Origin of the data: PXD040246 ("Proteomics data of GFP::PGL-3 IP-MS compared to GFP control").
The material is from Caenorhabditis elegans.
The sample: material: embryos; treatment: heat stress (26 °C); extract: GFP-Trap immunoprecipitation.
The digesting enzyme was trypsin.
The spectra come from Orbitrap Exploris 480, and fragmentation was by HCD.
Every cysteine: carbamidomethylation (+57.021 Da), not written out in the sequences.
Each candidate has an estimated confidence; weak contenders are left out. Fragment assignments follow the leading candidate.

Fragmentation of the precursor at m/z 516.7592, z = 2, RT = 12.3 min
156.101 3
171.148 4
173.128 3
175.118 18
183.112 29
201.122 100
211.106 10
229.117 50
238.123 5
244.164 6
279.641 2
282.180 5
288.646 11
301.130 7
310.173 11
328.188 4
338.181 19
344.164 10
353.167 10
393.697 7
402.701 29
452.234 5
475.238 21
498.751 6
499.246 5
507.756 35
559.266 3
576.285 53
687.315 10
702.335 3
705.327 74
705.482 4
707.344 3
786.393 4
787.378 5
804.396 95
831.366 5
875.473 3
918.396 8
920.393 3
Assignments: [(175.118, "y1"), (338.181, "y2"), (475.238, "y3"), (576.285, "y4"), (288.646, "y4(2+)"), (705.327, "y5"), (353.167, "y5(2+)"), (804.396, "y6"), (402.701, "y6(2+)"), (452.234, "y7(2+)"), (229.117, "b2"), (328.188, "b3"), (279.641, "y4-H2O(2+)"), (687.315, "y5-H2O"), (344.164, "y5-H2O(2+)"), (393.697, "y6-H2O(2+)"), (211.106, "b2-H2O"), (310.173, "b3-H2O"), (201.122, "a2"), (507.756, "precursor-H2O(2+)"), (301.130, "internal HY")]
Proposed peptides:
- EVVETHYR (secure)
Elemental formula: C45H69N13O15
Precursor mass error: +0.2 ppm
Explained intensity: 85%
Precursor neutral mass: 1031.504 Da
Order not shown by the fragments: none